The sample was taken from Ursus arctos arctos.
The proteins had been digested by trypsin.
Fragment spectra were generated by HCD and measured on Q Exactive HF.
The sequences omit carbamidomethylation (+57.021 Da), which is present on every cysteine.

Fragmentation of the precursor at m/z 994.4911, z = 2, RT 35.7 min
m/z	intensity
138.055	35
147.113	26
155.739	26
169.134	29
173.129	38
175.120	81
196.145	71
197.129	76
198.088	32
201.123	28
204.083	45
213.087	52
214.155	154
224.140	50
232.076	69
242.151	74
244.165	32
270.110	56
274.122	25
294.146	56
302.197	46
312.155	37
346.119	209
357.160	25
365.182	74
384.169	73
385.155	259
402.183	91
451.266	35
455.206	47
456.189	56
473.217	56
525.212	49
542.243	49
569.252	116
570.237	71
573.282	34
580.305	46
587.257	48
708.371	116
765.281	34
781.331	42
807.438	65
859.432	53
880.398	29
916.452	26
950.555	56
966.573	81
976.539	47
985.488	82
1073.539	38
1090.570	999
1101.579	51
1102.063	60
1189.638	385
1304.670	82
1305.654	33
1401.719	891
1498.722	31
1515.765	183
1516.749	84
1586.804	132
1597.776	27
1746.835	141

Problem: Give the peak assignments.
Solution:
* 175.12 = y1+ +R
* 451.27 = y3+ +YI
* 580.31 = y4+ +E
* 708.37 = y5+ +Q
* 807.44 = y6+ +V
* 1090.57 = y8+ +PW
* 1189.64 = y9+ +V
* 1304.67 = y10+ +D
* 1401.72 = y11+ +P
* 1515.77 = y12+ +N
* 1586.80 = y13+ +A
* 1746.84 = y14+ +C
* 242.15 = b2+ +QI
* 402.18 = b3+ +C
* 473.22 = b4+ +A
* 587.26 = b5+ +N
* 1073.54 = y8-NH3+
* 1498.72 = y12-NH3+
* 224.14 = b2-H2O+
* 384.17 = b3-H2O+
* 385.16 = b3-NH3+
* 455.21 = b4-H2O+
* 456.19 = b4-NH3+
* 569.25 = b5-H2O+
* 570.24 = b5-NH3+
* 781.33 = b7-H2O+
* 880.40 = b8-H2O+
* 214.16 = a2+
* 985.49 = parent-H2O++
* 169.13 = internal VP-CO
* 197.13 = internal VP
* 213.09 = internal PD
* 232.08 = internal CA
* 274.12 = internal IC
* 312.16 = internal PDV
* 346.12 = internal CAN

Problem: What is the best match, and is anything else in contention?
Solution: QICANPDVPWVQEYIR, 0.99

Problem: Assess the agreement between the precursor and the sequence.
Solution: Since the calculated m/z is 994.4884, the error works out to +2.7 ppm.